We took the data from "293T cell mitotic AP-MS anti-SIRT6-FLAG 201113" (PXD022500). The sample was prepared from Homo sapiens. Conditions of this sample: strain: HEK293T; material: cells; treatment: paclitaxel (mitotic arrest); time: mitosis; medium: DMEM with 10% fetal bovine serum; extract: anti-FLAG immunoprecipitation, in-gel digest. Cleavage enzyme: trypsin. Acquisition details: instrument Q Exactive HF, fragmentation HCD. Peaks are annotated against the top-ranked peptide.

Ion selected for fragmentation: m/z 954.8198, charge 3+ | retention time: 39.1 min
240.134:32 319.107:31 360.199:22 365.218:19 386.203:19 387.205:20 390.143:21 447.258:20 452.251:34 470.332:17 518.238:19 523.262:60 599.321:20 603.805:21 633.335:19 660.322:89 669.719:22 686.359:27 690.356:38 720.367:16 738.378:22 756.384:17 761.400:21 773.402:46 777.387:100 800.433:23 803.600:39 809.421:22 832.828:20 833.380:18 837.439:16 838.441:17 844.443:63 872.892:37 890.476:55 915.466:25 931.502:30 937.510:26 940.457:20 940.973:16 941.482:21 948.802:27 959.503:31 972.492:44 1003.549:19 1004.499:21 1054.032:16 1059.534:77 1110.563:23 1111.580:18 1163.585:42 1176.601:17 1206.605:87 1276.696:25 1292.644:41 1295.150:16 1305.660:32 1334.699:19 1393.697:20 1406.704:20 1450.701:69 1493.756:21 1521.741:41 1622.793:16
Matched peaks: 360.199 is y3+, 523.262 is y4+, 660.322 is y5+, 773.402 is y6+, 387.205 is y6++, 844.443 is y7+, 972.492 is y8+, 1059.534 is y9+, 1206.605 is y10+, 603.805 is y10++, 1305.660 is y11+, 1406.704 is y12+, 1493.756 is y13+, 1622.793 is y14+, 940.457 is y16++, 1004.499 is y17++, 1054.032 is y18++, 1110.563 is y19++, 386.203 is b3+, 756.384 is b6+, 240.134 is b2-H2O+, 738.378 is b6-H2O+, 837.439 is b7-H2O+, 838.441 is b7-NH3+, 948.802 is parent-H2O+++
Proposed peptide: EKQQELVQKEESTVFSQAIHYANR, almost certain, 99%
Modified residues: none; Calculated mass: 2861.4308 Da; Mass error: +2.4 ppm; Matched intensity: 43%; Bonds covered: 17 of 23; Protein match: Myotubularin-related protein 5 (SBF1, O95248); Position in protein: 741-764; Organism: Homo sapiens; Stretches of unproven order: E1-Q3, Q4-E5, K9-E10, A22-R24